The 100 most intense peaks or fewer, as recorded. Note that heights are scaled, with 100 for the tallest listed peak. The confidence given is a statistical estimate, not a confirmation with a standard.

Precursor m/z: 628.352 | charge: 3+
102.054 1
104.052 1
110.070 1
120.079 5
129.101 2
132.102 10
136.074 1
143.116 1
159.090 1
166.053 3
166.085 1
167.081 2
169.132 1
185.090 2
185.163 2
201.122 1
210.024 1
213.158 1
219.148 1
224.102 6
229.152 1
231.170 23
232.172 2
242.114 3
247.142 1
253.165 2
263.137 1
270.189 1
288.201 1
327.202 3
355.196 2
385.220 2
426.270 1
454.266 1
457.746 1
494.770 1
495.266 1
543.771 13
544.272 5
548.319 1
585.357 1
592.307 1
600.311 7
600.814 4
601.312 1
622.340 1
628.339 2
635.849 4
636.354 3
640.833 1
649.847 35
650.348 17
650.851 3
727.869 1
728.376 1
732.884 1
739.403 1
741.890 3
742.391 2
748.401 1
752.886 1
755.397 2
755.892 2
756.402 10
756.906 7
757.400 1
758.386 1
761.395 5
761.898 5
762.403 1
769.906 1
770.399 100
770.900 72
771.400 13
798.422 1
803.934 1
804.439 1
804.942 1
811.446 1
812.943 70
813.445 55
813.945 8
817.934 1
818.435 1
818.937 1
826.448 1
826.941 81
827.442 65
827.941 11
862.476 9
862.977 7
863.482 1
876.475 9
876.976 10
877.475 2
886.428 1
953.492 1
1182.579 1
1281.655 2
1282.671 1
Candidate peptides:
#1 IRDIMERGDLVPSGIVL - almost certain, 99%
Modified residues: none; Theoretical neutral mass: 1882.0346 Da; Source protein: Adenylate kinase isoenzyme 5 (AK5, Q9Y6K8); Position in protein: 425-441; Species: Homo sapiens; Observed mass: 1882.034 Da; Order not fixed by the main ion series: I1-R2, I4-E6, G8-D9, P12-S13
Peak assignments:
102.05,immonium E
104.05,immonium M
132.10,y1
167.08,int(PS-18)
185.09,int(PS)
213.16,y2-18
224.10,int(PSG-18)
231.17,y2
232.17,y2 13C
242.11,int(PSG)
253.17,b2-17
270.19,b2
355.20,int(PSGI)
385.22,b3
454.27,int(PSGIV)
457.75,b7^2
543.77,b9^2
544.27,b9^2 13C
585.36,y6
600.31,b10^2
600.81,b10^2 13C
601.31,b10^2 13C2
649.85,b11^2
650.35,b11^2 13C
650.85,b11^2 13C2
732.88,b13-18^2
741.89,b13^2
742.39,b13^2 13C
758.39,b6
761.40,b14-18^2
761.90,b14-18^2 13C
762.40,b14-18^2 13C2
770.40,b14^2
770.90,b14^2 13C
771.40,b14^2 13C2
798.42,y15-18^2
817.93,b15-18^2
818.44,b15-18^2 13C
818.94,b15-18^2 13C2
826.94,b15^2
827.44,b15^2 13C
827.94,b15^2 13C2
876.48,b16^2
876.98,b16^2 13C
877.48,b16^2 13C2
953.49,b8-18
1281.66,b11-17

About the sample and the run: This one is from Homo sapiens. The sample: material: prefrontal cortex, sarkosyl-insoluble filament extract; clinical group: FTLD-TDP type C; extract: sarkosyl-insoluble, chymotrypsin digest; fraction: 1. The digest was prepared with chymotrypsin. The mass spectrometer used was Q Exactive Plus, with HCD as the fragmentation method.